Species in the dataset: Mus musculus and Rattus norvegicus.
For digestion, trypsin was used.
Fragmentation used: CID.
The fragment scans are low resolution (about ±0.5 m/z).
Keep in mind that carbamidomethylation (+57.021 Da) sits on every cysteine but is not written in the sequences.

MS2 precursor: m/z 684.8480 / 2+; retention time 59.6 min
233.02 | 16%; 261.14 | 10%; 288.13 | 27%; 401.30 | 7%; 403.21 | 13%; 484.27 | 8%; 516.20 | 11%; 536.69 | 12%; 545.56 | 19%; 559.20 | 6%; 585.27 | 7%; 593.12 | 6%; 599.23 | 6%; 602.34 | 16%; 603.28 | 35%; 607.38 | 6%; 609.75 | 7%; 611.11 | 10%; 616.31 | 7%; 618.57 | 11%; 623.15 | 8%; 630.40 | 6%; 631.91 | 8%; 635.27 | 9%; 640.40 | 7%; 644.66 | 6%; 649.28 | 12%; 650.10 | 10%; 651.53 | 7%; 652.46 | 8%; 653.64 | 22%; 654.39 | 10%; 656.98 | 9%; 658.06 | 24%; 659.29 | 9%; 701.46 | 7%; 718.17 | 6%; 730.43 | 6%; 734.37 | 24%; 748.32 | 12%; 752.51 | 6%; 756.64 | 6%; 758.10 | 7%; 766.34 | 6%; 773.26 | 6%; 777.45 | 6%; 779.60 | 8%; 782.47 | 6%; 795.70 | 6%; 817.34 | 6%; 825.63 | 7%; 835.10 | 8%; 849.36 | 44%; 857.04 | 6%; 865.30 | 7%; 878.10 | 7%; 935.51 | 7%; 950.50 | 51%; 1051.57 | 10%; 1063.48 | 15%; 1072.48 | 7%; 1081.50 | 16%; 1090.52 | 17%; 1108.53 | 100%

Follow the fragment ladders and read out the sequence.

Precursor: m/z 684.8480; charge: 2+; neutral mass: 1367.681 Da.

Series: y; read from: C-terminus; start: water plus a proton (19.018):
y2 288.13: +269.11 = perhaps L/I + R (order unknown)
y3 403.21: +115.08 = D
y4 516.20: +112.99 = L/I
y5 603.28: +87.08 = S
y6 734.37: +131.09 = M
y7 849.36: +114.99 = D
y8 950.50: +101.14 = T
y9 1051.57: +101.07 = T
y10 1108.53: +56.96 = G
Last y ion to MH+: 260.16 = perhaps E + M, or F + L/I, or L/I + M(+15.99), or P + Y (order unknown)

b ions read from the N-terminal end; the starting point is a proton (1.007):
b2 261.14: +260.13 = perhaps E + M, or F + L/I, or L/I + M(+15.99), or P + Y (order unknown)
b(n) 635.27: +374.13 = residues not identified by this step
b(n) 766.34: +131.07 = M
b(n) 1081.50: +315.16 = perhaps E + W (order unknown)
From the final b ion to the full peptide (MH+, water subtracted): 269.18 = perhaps L/I + R (order unknown)

From these steps alone: (260.13 Da)GTTDMSLD(269.11 Da). L stands for leucine or isoleucine, which have the same mass.

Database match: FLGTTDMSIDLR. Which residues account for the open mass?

FL weighs 260.152, for the gap of 260.13.
LR weighs 269.185, for the gap of 269.11.
The peptide's calculated mass is 1367.676 Da.

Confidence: 99%
Identified fragments:
233.02,a2
261.14,b2
288.13,y2
401.30,b4-H2O
403.21,y3
516.20,y4
585.27,y5-H2O
602.34,y11-H2O²⁺
603.28,y5
607.38,a6
635.27,b6
734.37,y6
748.32,b7-H2O
766.34,b7
849.36,y7
950.50,y8
1051.57,y9
1063.48,b10-H2O
1081.50,b10
1090.52,y10-H2O
1108.53,y10